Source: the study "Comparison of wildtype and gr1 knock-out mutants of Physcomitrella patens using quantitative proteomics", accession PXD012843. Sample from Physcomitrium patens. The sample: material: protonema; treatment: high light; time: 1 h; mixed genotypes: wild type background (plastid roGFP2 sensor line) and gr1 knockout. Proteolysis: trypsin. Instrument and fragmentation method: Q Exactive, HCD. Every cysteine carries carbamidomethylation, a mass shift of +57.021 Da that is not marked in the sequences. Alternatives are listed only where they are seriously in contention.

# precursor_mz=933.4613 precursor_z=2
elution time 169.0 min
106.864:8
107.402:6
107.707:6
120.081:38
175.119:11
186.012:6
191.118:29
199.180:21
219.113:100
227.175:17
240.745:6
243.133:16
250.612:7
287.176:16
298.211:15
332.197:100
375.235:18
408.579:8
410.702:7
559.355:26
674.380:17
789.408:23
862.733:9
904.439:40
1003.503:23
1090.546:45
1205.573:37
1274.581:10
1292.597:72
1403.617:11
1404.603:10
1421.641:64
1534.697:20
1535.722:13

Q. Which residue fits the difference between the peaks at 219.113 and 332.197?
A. The gap comes to 113.084. The residue that fits is leucine or isoleucine (L/I), residue mass 113.084.

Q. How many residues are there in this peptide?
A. Length: 17 residues.

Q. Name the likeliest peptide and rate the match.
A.
- FALLESDSVDDDLASLR (firm, 99%)

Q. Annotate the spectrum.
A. 120.081: Imm-F; 175.119: y1; 191.118: a2; 199.180: int. LL-CO; 219.113: b2; 227.175: int. LL; 243.133: int. LE; 298.211: int. ALL; 332.197: b3; 375.235: y3; 559.355: y5; 674.380: y6; 789.408: y7; 904.439: y8; 1003.503: y9; 1090.546: y10; 1205.573: y11; 1274.581: y12-H2O; 1292.597: y12; 1403.617: y13-H2O; 1404.603: y13-NH3; 1421.641: y13